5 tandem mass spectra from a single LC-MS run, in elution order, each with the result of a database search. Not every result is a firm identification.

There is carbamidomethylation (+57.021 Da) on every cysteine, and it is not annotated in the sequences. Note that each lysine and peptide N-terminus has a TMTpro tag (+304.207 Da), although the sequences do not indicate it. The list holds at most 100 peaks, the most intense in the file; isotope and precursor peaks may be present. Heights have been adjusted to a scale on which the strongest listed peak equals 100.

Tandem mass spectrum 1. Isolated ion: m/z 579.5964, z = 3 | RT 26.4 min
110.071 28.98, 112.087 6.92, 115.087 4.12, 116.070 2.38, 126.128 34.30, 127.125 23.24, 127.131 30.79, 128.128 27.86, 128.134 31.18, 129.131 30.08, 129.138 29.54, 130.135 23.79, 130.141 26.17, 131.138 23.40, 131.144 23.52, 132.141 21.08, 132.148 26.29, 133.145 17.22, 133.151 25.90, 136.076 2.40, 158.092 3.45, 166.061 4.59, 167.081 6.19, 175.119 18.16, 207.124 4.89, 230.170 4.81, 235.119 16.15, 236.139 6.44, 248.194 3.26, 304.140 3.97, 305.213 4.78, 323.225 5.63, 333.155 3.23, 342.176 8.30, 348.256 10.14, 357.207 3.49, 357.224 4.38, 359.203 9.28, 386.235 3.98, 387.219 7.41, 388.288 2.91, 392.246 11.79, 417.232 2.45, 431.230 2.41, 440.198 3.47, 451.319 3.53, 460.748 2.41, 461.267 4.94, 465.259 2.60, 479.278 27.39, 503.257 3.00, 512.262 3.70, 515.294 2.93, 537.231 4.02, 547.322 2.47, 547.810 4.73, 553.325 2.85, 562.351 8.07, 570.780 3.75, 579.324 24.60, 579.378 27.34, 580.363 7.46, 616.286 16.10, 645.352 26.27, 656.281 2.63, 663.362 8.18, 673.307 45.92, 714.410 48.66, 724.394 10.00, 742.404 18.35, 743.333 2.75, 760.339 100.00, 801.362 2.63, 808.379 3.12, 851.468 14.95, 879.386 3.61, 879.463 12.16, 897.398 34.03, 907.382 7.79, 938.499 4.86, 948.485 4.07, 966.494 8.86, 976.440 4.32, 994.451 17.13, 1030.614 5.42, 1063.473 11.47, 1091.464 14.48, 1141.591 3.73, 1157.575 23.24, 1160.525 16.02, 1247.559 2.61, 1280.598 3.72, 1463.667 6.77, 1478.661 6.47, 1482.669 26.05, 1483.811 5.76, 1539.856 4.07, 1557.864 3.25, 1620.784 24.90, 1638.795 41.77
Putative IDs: {"SSPS(+79.97)PHSGPCPSR": "99%"}
Modifications: phosphorylation on S4
Matched intensity: 66%
Bond coverage: 9 of 12
Interpreted peaks: 110.071 Imm-H | 112.087 Imm-R-NH3 | 126.128 reporter | 127.125 reporter | 127.131 reporter | 128.128 reporter | 128.134 reporter | 129.131 reporter | 129.138 reporter | 130.135 reporter | 130.141 reporter | 131.138 reporter | 131.144 reporter | 132.141 reporter | 132.148 reporter | 133.145 reporter | 133.151 reporter | 158.092 y1-NH3 | 175.119 y1 | 207.124 int. PH-CO | 235.119 int. PH | 305.213 cleaved tag | 342.176 y3-NH3 | 359.203 y3 | 392.246 b1 | 440.198 y8-H2O²⁺ | 461.267 b2-H2O | 479.278 b2 | 512.262 b8-H3PO4²⁺ | 616.286 y5 | 645.352 b4-H3PO4 | 656.281 y6-NH3 | 673.307 y6 | 742.404 b5-H3PO4 | 743.333 b4 | 760.339 y7 | 879.386 y8-H2O | 879.463 b6-H3PO4 | 897.398 y8 | 966.494 b7-H3PO4 | 976.440 y9-H2O | 994.451 y9 | 1063.473 y10-H3PO4 | 1160.525 y11-H3PO4 | 1247.559 y12-H3PO4 | 1280.598 b10-H3PO4

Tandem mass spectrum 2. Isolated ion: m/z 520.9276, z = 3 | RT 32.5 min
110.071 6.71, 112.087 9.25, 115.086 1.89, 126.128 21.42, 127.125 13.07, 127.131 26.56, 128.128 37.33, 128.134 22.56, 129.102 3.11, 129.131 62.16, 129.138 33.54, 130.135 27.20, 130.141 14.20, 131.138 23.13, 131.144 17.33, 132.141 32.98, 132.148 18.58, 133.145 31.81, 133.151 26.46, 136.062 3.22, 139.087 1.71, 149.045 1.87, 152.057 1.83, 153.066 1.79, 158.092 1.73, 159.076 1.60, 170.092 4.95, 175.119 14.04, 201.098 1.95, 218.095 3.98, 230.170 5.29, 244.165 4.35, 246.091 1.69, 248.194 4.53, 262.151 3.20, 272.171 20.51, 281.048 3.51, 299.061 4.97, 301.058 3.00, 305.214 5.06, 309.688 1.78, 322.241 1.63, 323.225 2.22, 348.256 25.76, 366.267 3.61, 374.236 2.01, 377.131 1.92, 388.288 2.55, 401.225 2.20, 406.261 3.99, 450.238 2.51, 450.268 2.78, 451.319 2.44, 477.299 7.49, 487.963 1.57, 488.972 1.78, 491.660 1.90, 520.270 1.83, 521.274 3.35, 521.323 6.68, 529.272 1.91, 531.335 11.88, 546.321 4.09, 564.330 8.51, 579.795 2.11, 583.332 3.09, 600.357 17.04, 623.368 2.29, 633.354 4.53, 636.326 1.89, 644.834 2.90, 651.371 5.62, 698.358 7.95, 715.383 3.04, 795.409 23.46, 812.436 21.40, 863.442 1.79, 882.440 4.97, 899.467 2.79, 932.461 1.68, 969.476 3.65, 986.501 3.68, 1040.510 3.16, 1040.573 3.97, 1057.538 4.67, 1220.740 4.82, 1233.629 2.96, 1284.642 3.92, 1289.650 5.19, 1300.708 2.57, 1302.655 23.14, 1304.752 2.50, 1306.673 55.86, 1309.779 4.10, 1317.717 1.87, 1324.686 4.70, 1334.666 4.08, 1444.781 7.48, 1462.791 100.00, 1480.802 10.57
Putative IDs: {"TASSPDS(+79.97)LRSR": "99%"}
Modifications: phosphorylation on S7
Matched intensity: 55%
Bond coverage: 7 of 10
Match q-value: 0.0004
Interpreted peaks: 112.087 Imm-R-NH3 | 126.128 reporter | 127.125 reporter | 127.131 reporter | 128.128 reporter | 128.134 reporter | 129.131 reporter | 129.138 reporter | 130.135 reporter | 130.141 reporter | 131.138 reporter | 131.144 reporter | 132.141 reporter | 132.148 reporter | 133.145 reporter | 133.151 reporter | 158.092 y1-NH3 | 175.119 y1 | 262.151 y2 | 305.214 cleaved tag | 401.225 y3-NH3 | 406.261 b1 | 450.238 y8-H3PO4²⁺ | 477.299 b2 | 529.272 y10-H3PO4²⁺ | 531.335 y4 | 546.321 b3-H2O | 564.330 b3 | 600.357 y5-H3PO4 | 633.354 b4-H2O | 715.383 y6-H3PO4 | 812.436 y7-H3PO4 | 863.442 b6 | 899.467 y8-H3PO4 | 932.461 b7-H3PO4 | 986.501 y9-H3PO4 | 1057.538 y10-H3PO4

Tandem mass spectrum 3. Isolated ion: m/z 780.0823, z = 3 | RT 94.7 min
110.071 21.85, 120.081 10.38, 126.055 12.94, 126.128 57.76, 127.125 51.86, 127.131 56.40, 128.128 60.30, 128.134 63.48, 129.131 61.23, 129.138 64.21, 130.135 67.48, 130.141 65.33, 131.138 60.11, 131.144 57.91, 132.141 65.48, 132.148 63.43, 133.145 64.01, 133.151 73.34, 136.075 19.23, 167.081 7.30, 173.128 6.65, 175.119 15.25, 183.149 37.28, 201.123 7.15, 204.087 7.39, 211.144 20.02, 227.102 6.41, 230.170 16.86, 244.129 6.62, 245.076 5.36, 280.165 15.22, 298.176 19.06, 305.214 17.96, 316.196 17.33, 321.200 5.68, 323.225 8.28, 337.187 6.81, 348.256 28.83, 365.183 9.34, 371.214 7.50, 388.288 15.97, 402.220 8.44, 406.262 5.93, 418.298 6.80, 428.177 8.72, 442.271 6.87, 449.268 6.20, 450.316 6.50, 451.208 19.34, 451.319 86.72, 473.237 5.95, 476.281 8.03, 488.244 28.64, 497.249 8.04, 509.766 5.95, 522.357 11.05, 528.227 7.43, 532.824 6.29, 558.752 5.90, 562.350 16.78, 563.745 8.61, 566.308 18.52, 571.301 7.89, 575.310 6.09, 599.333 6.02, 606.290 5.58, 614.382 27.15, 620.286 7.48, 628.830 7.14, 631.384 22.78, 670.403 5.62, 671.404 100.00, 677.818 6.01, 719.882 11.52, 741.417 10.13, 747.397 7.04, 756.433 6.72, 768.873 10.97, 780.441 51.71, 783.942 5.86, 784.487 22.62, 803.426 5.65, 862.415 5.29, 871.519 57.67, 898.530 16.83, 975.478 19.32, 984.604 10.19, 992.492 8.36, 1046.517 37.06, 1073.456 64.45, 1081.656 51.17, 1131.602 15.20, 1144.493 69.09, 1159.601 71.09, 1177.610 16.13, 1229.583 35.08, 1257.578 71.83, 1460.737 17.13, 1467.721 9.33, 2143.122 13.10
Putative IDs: {"RST(+79.97)GDGDALPLSLGYK": "50%", "RS(+79.97)TGDGDALPLSLGYK": "50%"}
Same sequence; the site is what is uncertain.
Interpreted peaks for the first candidate: 126.128 reporter | 127.125 reporter | 127.131 reporter | 128.128 reporter | 128.134 reporter | 129.131 reporter | 129.138 reporter | 130.135 reporter | 130.141 reporter | 131.138 reporter | 131.144 reporter | 132.141 reporter | 132.148 reporter | 133.145 reporter | 133.151 reporter | 136.075 Imm-Y | 173.128 int. LS-CO | 183.149 int. LP-CO | 201.123 int. LS | 211.144 int. LP | 280.165 int. PLS-H2O | 298.176 int. PLS | 305.214 cleaved tag | 316.196 b3-H3PO4²⁺ | 365.183 b3²⁺ | 402.220 b5-H3PO4²⁺ | 451.208 b5²⁺ | 451.319 y1 | 488.244 b7-H3PO4²⁺ | 528.227 b7-H2O²⁺ | 563.745 b8-H2O²⁺ | 614.382 y2 | 620.286 b9-H2O²⁺ | 628.830 b10-H3PO4²⁺ | 631.384 b3-H3PO4 | 671.404 y3 | 677.818 b10²⁺ | 768.873 b12-H2O²⁺ | 784.487 y4 | 803.426 b5-H3PO4 | 871.519 y5 | 975.478 b7-H3PO4 | 984.604 y6 | 1046.517 b8-H3PO4 | 1073.456 b7 | 1081.656 y7 | 1144.493 b8 | 1159.601 b9-H3PO4 | 1229.583 a9 | 1257.578 b9 | 1467.721 b11

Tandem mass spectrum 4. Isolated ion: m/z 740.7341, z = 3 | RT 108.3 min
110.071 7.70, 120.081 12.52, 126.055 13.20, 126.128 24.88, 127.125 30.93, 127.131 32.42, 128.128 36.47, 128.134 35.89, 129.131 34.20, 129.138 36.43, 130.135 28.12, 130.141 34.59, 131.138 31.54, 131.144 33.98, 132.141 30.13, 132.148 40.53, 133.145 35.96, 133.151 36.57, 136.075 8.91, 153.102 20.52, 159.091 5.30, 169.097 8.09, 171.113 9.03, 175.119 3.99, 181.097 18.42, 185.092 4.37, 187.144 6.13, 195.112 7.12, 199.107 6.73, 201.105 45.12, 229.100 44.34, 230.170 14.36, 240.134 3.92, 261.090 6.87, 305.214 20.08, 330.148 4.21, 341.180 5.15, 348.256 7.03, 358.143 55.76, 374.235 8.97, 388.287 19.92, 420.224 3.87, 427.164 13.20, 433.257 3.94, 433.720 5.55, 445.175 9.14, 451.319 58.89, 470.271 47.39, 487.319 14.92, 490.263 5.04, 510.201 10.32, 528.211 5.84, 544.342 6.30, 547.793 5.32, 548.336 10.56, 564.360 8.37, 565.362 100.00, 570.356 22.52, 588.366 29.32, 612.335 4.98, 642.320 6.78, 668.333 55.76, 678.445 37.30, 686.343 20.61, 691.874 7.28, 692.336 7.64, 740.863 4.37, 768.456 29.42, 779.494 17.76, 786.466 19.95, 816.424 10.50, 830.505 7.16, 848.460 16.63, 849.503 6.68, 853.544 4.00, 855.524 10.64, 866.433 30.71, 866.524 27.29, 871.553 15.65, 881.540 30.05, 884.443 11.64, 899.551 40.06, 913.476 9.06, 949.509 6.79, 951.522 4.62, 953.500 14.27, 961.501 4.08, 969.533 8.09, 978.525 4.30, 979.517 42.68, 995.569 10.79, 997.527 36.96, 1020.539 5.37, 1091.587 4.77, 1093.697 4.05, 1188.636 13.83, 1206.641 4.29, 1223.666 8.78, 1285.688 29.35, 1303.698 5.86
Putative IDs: {"S(+79.97)LTPTLPMESTLNK": "95%"}
Modifications: phosphorylation on S1
Matched intensity: 70%
Bond coverage: 9 of 13
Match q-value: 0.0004
Interpreted peaks: 126.128 reporter | 127.125 reporter | 127.131 reporter | 128.128 reporter | 128.134 reporter | 129.131 reporter | 129.138 reporter | 130.135 reporter | 130.141 reporter | 131.138 reporter | 131.144 reporter | 132.141 reporter | 132.148 reporter | 133.145 reporter | 133.151 reporter | 171.113 int. TP-CO | 181.097 int. TP-H2O | 199.107 int. TP | 201.105 int. PM-CO | 229.100 int. PM | 261.090 int. ME | 305.214 cleaved tag | 358.143 int. PME | 445.175 int. PMES | 451.319 y1 | 487.319 b2-H3PO4 | 548.336 y2-NH3 | 565.362 y2 | 588.366 b3-H3PO4 | 612.335 y8²⁺ | 668.333 b3-H2O | 678.445 y3 | 686.343 b3 | 779.494 y4 | 786.466 b5-H3PO4 | 849.503 y5-NH3 | 866.433 b5-H2O | 866.524 y5 | 884.443 b5 | 899.551 b6-H3PO4 | 969.533 a6 | 979.517 b6-H2O | 995.569 y6 | 997.527 b6 | 1206.641 y8-NH3 | 1223.666 y8

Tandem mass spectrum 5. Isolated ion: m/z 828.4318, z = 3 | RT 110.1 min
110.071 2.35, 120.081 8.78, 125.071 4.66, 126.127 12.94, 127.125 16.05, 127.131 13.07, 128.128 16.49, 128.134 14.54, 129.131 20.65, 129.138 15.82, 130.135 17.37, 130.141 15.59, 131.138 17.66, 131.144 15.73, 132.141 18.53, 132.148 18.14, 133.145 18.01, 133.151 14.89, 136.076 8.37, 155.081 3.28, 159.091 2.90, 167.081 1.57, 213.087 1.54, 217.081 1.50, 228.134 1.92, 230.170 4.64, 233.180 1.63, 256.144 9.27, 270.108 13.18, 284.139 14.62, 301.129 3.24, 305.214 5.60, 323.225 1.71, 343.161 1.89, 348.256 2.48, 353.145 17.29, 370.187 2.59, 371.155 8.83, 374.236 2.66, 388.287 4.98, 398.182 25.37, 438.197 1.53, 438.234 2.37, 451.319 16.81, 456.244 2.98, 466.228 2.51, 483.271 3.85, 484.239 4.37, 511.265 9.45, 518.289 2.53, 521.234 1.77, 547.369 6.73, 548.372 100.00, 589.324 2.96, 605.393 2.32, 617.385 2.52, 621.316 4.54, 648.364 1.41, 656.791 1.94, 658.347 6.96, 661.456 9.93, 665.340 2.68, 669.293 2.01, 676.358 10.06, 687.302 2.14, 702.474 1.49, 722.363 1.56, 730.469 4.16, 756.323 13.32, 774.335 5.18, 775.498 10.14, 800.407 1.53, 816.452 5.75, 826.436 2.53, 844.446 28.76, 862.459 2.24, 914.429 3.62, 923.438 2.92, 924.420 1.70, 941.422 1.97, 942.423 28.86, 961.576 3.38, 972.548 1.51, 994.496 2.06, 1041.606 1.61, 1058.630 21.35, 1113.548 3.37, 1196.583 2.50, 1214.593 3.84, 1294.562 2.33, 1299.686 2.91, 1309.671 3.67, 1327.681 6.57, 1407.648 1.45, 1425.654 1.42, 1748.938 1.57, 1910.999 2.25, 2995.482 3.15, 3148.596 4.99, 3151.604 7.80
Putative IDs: {"S(+79.97)GSASPAPGDTLPWNLPK": "85%", "SGS(+79.97)ASPAPGDTLPWNLPK": "15%"}
Same sequence; the site is what is uncertain.
Modifications: phosphorylation on S1
Matched intensity: 79%
Bond coverage: 9 of 17
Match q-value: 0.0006
Interpreted peaks for the first candidate: 126.127 reporter | 127.125 reporter | 127.131 reporter | 128.128 reporter | 128.134 reporter | 129.131 reporter | 129.138 reporter | 130.135 reporter | 130.141 reporter | 131.138 reporter | 131.144 reporter | 132.141 reporter | 132.148 reporter | 133.145 reporter | 133.151 reporter | 155.081 int. PG | 159.091 Imm-W | 217.081 int. DT | 228.134 int. NL | 256.144 int. PW-CO | 270.108 int. PGD | 284.139 int. PW | 301.129 int. WN | 305.214 cleaved tag | 343.161 int. SASP | 371.155 int. PGDT | 398.182 int. PWN | 438.197 int. PAPGD | 451.319 y1 | 484.239 int. PGDTL | 511.265 int. LPWN | 518.289 b3-H3PO4 | 548.372 y2 | 589.324 b4-H3PO4 | 661.456 y3 | 669.293 b4-H2O | 676.358 b5-H3PO4 | 687.302 b4 | 756.323 b5-H2O | 774.335 b5 | 775.498 y4 | 844.446 b7-H3PO4 | 914.429 a7 | 924.420 b7-H2O | 942.423 b7 | 961.576 y5 | 1041.606 y6-NH3 | 1058.630 y6 | 1113.548 b10-H3PO4 | 1214.593 b11-H3PO4 | 1294.562 b11-H2O | 1327.681 b12-H3PO4 | 1407.648 b12-H2O | 1425.654 b12

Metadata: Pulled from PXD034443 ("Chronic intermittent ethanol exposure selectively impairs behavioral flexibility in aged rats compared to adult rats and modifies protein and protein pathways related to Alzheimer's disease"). Species sampled: Rattus norvegicus. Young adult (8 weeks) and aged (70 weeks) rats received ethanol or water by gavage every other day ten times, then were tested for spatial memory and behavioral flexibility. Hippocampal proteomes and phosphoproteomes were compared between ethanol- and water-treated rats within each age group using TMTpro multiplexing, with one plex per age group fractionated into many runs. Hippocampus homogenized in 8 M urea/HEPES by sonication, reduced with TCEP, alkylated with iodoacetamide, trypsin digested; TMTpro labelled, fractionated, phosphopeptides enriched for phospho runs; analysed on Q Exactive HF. Recorded for this sample: material: hippocampus; time: aged (70 weeks old at start); extract: phosphopeptide enrichment; tmt mix: ethanol gavage and water gavage rats; fraction: 4. Protease: trypsin. The peptides were measured on Q Exactive HF.